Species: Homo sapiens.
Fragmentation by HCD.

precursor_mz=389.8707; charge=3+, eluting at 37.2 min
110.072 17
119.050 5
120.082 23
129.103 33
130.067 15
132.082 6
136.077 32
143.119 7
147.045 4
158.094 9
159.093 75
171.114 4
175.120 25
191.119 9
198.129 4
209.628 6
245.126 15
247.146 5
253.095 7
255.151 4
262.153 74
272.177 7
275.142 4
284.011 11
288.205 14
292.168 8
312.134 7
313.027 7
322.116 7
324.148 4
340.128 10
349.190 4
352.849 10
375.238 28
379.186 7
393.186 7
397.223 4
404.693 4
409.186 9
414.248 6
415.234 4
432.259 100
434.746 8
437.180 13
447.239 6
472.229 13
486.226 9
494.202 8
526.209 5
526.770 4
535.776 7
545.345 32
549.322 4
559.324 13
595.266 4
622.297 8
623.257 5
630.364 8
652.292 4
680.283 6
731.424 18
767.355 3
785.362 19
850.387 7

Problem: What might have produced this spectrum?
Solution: PSDHWIGLSR [99%]

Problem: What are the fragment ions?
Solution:
432.259 y4
159.093 immonium W
262.153 y2
545.345 y5
375.238 y3
175.120 y1
731.424 y6
110.072 immonium H
245.126 y2-NH3
437.180 b4
340.128 internal SDH
158.094 y1-NH3
409.186 a4
434.746 y7 2+
322.116 internal SDH-H2O
312.134 b5 2+
253.095 internal DH
535.776 y9 2+
143.119 internal IG-CO
414.248 y4-H2O
623.257 b5
526.209 internal SDHW
324.148 internal HW
595.266 a5
526.770 y9-H2O 2+
415.234 y4-NH3
171.114 internal IG

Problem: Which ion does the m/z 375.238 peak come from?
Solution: The peak at m/z 375.238 is y3: the last 3 residues (LSR), charge 1+.

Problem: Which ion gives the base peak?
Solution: m/z 432.259 is labelled y4, which refers to the last 4 residues (GLSR), charge 1+.

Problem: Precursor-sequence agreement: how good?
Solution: The expected m/z is 389.8684, making the error +6.0 ppm.